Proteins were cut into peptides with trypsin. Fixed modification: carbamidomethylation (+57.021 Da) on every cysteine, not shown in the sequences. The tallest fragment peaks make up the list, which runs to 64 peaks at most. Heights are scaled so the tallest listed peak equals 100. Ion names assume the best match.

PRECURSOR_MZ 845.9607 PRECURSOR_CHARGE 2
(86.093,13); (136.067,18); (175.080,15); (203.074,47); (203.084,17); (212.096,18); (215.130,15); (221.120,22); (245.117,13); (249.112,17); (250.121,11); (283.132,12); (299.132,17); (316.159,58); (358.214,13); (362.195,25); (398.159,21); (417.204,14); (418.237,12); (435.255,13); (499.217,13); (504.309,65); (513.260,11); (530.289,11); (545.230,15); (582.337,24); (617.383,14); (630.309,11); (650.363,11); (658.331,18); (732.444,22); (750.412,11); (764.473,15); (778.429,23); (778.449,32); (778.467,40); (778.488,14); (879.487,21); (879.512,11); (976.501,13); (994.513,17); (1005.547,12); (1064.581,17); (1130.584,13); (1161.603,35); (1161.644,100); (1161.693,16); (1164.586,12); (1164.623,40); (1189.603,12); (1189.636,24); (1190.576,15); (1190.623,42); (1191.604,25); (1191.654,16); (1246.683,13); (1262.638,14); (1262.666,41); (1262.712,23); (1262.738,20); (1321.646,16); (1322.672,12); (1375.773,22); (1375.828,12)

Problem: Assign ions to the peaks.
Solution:
504.31 → y4
764.47 → y6
879.49 → y7
1064.58 → y9
1161.64 → y10
1262.67 → y11
1375.77 → y12
203.08 → b2
358.21 → int. FLP

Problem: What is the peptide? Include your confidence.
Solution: MAIITPNADFLPFLK, probability 0.99

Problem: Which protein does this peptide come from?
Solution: Exonuclease (AA977_01765, A0A1A9HDT6, Helicobacter pylori), residues 276 to 290 (not unique: other genes encoding it, 37).

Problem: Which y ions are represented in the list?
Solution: y4, y6, y7, y9, y10, y11 and y12.

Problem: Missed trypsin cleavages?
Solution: No.